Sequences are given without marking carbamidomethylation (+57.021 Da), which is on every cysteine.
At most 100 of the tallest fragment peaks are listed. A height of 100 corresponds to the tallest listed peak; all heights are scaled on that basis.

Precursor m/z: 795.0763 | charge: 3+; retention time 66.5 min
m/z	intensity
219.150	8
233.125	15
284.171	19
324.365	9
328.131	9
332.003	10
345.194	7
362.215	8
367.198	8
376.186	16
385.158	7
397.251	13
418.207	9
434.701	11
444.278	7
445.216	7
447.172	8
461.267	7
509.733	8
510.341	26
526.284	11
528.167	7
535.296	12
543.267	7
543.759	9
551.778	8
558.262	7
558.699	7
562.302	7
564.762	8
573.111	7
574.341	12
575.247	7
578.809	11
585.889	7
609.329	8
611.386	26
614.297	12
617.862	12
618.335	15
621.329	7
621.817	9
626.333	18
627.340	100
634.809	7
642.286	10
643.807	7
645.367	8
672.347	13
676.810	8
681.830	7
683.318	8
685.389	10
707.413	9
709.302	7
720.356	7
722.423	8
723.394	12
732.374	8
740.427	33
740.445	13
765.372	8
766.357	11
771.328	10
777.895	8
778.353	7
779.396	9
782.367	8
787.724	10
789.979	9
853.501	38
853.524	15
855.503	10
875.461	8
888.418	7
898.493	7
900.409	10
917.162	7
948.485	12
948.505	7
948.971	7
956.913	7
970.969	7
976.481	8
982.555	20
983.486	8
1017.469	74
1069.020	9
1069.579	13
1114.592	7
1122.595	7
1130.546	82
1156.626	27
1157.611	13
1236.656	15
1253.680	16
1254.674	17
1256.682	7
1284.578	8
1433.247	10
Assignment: FVELHFDELPSSELETILHK - high
Molecular formula: C110H167N25O34; Mass error: -1.5 ppm; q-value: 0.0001; From protein: Midasin (MDN1, Q9NU22); Protein positions: 1215-1234; Organism: Homo sapiens; Order taken from the database: F1-E3, L4-H5, F6-D7, H19-K20
Assignments:
* 219.150 = a2
* 284.171 = y2
* 376.186 = b3
* 397.251 = y3
* 510.341 = y4
* 526.284 = y9-H2O++
* 535.296 = y9++
* 578.809 = y10++
* 611.386 = y5
* 614.297 = b10++
* 618.335 = y11-H2O++
* 626.333 = b5
* 627.340 = y11++
* 722.423 = y6-H2O
* 723.394 = y6-NH3
* 740.427 = y6
* 853.524 = y7
* 888.418 = b7
* 982.555 = y8
* 1017.469 = b8
* 1069.579 = y9
* 1130.546 = b9
* 1156.626 = y10
* 1236.656 = y11-NH3
* 1253.680 = y11
* 1254.674 = y11 iso1

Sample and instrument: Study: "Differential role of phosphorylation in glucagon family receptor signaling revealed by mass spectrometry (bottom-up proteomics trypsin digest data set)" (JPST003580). Sampled organism(s): Homo sapiens. Sample details: strain: FreeStyle 293-F; material: cells; treatment: glucagon (1-29); dose: 1 µM; time: 10 min. The digesting enzyme was trypsin.